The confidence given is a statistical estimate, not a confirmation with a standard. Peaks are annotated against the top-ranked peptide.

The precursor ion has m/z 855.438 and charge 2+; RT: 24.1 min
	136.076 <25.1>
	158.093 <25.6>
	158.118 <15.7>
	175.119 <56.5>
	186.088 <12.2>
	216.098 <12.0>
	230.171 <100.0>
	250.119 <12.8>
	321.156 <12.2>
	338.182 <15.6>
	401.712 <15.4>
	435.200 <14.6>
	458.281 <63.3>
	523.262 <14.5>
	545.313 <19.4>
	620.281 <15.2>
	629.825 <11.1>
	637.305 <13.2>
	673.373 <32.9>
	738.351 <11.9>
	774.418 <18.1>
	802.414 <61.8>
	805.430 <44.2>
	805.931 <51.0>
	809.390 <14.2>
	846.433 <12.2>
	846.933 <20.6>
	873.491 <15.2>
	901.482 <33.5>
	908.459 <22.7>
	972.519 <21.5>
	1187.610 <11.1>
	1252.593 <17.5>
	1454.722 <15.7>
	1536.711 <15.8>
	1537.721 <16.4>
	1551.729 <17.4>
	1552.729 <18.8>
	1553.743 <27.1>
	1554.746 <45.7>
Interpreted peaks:
230.171 → whole tag
458.281 → b1
802.414 → b4
175.119 → y1
901.482 → b5
673.373 → b3
158.093 → y1-NH3
136.076 → Imm-Y
908.459 → y8
972.519 → b6
846.933 → prec-H2O++ isotope
545.313 → b2
774.418 → a4
1252.593 → y11
338.182 → y2
873.491 → a5
620.281 → y5-NH3
435.200 → y3-NH3
523.262 → y4
809.390 → y7
637.305 → y5
846.433 → prec-H2O++
186.088 → internal NA
321.156 → y2-NH3
216.098 → internal SQ
738.351 → y6
1187.610 → b8
629.825 → b9++
ID: [+229.1629]-K[+100.0160]SQEVATNANYR
Est. probability: 90%
Modified residues: a TMT 6/10/11-plex tag on the N-terminus and succinylation on K1
Elemental formula: C69[13C]4H117N20[15N]O26
Theoretical neutral mass: 1708.8583 Da
Intensity explained: 70%
Source protein: Nebulin (Neb, A0A571BF58)
Residues the ladder does not order: none

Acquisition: Taxon: Mus musculus. Conditions of this sample: strain: C57BL/6 background; material: tibialis anterior muscle; health: mixed: healthy and Duchenne muscular dystrophy models; time: 80 weeks of age; multiplexed genotypes: wild type, mdx, mdx52 (3 mice each); fraction: IEF fraction 46. Proteins were proteolysed with trypsin. MS/MS on Q Exactive, fragmentation by HCD.